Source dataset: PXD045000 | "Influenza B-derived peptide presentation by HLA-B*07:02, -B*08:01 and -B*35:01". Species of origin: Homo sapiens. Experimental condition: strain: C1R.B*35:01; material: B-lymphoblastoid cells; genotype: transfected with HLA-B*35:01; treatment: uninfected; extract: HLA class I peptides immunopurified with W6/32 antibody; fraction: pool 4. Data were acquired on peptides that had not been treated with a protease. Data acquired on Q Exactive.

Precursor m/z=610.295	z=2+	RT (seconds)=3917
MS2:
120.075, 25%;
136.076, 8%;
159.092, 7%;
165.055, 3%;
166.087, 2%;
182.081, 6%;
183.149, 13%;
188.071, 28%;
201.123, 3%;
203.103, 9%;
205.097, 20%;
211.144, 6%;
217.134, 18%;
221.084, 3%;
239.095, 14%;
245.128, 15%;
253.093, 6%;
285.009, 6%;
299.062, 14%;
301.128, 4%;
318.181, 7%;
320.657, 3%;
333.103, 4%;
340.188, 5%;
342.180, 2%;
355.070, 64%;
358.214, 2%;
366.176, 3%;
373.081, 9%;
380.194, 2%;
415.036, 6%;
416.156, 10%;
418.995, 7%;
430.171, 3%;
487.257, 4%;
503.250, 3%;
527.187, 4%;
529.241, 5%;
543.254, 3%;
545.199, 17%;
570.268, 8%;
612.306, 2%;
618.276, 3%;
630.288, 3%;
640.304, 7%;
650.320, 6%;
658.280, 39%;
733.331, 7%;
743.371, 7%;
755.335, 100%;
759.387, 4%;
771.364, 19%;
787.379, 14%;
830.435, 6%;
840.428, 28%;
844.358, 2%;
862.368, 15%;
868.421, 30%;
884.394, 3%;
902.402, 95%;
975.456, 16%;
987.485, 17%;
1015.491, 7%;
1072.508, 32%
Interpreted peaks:
y1: 205.097
y2: 318.181
y4: 570.268
y5: 733.331
y6: 862.368
y7: 975.456
y8: 1072.508
b2: 245.128
b3: 358.214
b4: 487.257
b5: 650.320
b6: 787.379
b7: 902.402
b8: 1015.491
y6-H2O: 844.358
b7-H2O: 884.394
a2: 217.134
a6: 759.387
internal PIE: 340.188
internal HDI: 366.176
internal YHD: 416.156
internal EYH: 430.171
internal PIEY: 503.250
internal YHDI: 529.241
internal IEYH: 543.254
internal EYHD: 545.199
internal PIEYHD: 755.335
immonium Y: 136.076
immonium W: 159.092
Best candidate: FPIEYHDIW (almost certain)
Modifications: none
Elemental formula: C61H78N12O15
Intensity explained: 52%
Protein match: Ribonucleoside-diphosphate reductase subunit M2 (RRM2, P31350)
Taxon: Homo sapiens
Measured neutral mass: 1218.575 Da
Stretches of unproven order: none